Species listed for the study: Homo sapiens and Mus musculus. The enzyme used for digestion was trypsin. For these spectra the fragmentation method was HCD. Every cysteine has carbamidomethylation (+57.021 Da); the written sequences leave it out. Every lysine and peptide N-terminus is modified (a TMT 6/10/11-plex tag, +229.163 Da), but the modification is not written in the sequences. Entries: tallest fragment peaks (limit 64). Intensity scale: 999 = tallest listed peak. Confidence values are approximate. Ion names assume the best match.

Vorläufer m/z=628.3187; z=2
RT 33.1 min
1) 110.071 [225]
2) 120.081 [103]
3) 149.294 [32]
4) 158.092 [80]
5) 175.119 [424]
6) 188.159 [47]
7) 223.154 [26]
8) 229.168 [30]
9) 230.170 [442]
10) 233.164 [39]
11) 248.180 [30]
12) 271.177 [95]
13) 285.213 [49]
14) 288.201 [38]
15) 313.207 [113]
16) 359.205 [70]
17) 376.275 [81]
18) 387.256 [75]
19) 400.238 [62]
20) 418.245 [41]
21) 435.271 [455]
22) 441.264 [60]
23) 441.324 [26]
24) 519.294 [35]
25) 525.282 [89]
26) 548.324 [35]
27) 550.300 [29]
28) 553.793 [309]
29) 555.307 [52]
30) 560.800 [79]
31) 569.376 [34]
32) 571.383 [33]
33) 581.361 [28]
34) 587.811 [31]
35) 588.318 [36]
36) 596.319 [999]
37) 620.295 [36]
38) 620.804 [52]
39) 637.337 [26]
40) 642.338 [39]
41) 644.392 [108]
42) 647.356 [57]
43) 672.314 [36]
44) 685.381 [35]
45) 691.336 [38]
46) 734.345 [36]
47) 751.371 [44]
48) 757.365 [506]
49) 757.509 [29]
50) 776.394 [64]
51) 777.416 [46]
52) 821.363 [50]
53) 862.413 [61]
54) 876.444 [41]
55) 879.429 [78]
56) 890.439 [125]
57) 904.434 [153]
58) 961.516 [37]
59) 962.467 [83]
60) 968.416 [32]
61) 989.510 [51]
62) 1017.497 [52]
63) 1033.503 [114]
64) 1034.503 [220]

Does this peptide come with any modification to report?
Yes, modified as follows: oxidation on M1.

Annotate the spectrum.
  120.08 immonium F
  158.09 y1-NH3
  175.12 y1
  230.17 cleaved tag
  271.18 y2-NH3
  288.20 y2
  418.25 y3-NH3
  435.27 y3
  441.26 b2-CH4SO
  550.30 y4
  555.31 b3-CH4SO
  596.32 precursor-CH4SO++
  620.30 y5-NH3
  637.34 y5
  642.34 b4-CH4SO
  734.35 y6-NH3
  751.37 y6
  757.37 b5-CH4SO
  821.36 b5
  862.41 y7-NH3
  879.43 y7
  904.43 b6-CH4SO
  968.42 b6

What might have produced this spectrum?
M(ox)QNSDFLR
Assignment confidence: confident, 99%

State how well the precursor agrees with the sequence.
Since the calculated m/z is 628.3188, the error works out to -0.1 ppm.

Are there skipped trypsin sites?
It has none.

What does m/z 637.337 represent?
The identity of the m/z 637.337 peak is y5: the last 5 residues (SDFLR), charge 1+.

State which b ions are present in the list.
b5 and b6.